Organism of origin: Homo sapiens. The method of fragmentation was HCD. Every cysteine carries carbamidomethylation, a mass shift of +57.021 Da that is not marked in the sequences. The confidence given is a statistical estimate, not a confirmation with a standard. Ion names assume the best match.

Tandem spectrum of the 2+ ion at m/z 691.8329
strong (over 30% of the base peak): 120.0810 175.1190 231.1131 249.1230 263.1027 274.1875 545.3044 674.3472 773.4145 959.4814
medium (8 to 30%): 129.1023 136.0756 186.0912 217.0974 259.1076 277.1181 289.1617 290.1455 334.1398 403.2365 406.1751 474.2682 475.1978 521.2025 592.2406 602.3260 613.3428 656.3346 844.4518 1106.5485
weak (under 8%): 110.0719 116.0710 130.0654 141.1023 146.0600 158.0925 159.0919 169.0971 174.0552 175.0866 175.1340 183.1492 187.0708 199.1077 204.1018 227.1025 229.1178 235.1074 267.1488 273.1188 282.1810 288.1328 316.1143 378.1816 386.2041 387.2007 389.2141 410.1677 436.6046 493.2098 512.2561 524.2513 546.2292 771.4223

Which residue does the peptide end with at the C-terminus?
Arginine, written R.

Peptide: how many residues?
The peptide is 12 residues long.

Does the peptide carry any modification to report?
No modification to report.

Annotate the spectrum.
120.0810 = imm. F | 674.3472 = y6 | 175.1190 = y1 | 249.1230 = a2 | 545.3044 = y5 | 773.4145 = y7 | 263.1027 = int(FD) | 959.4814 = y9 | 521.2025 = b4-H2O | 844.4518 = y8 | 1106.5485 = y10 | 474.2682 = y4 | 334.1398 = int(FDA) | 277.1181 = b2 | 656.3346 = y6-H2O | 406.1751 = b3-H2O | 592.2406 = b5-H2O | 259.1076 = b2-H2O | 290.1455 = y2 | 235.1074 = int(FD-CO) | 158.0925 = y1-NH3 | 187.0708 = int(DA) | 386.2041 = y3-NH3 | 229.1178 = int(VE) | 273.1188 = y2-NH3

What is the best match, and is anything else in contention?
1) EFFDAVEAALDR, almost certain

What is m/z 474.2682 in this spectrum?
The annotation at m/z 474.2682 is y4, which stands for the last 4 residues (ALDR), charge 1+.